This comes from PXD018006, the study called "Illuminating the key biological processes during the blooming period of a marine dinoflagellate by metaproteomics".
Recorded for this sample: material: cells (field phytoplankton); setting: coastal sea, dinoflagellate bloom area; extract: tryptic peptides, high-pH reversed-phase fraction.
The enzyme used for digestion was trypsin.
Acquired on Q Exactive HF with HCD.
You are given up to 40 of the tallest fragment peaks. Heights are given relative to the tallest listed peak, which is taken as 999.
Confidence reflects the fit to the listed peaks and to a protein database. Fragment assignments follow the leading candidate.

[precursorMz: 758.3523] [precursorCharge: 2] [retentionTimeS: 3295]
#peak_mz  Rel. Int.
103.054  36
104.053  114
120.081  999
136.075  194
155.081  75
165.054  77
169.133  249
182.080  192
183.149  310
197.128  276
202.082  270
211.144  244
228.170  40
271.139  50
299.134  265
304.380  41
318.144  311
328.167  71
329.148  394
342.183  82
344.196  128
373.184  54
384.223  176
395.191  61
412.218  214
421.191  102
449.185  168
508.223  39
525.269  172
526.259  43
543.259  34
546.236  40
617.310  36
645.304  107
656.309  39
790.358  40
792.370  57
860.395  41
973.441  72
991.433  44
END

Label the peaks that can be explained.
m/z 182.08: y1
m/z 329.15: y2
m/z 525.27: y4
m/z 656.31: y5
m/z 973.44: y8
m/z 202.08: b2
m/z 299.13: b3
m/z 412.22: b4
m/z 543.26: b5
m/z 860.40: b8
m/z 991.43: b9
m/z 395.19: b4-NH3
m/z 271.14: a3
m/z 384.22: a4
m/z 155.08: internal PG
m/z 169.13: internal PV-CO
m/z 183.15: internal PI-CO
m/z 197.13: internal PV
m/z 211.14: internal PI
m/z 318.14: internal PGY
m/z 328.17: internal MPV
m/z 342.18: internal PIM
m/z 344.20: internal PVF
m/z 449.19: internal MPGY
m/z 546.24: internal PGYMP
m/z 645.30: internal PGYMPV
m/z 104.05: imm. M
m/z 120.08: imm. F
m/z 136.08: imm. Y

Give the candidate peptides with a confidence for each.
SNPIMPGYMPVFY (confident)

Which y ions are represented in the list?
y1, y2, y4, y5 and y8.

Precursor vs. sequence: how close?
The calculated m/z comes out at 758.3542, for an error of -2.5 ppm.

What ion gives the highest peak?
The m/z 120.081 peak is imm. F, meaning the immonium ion of phenylalanine.

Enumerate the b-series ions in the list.
b2, b3, b4, b5, b8 and b9.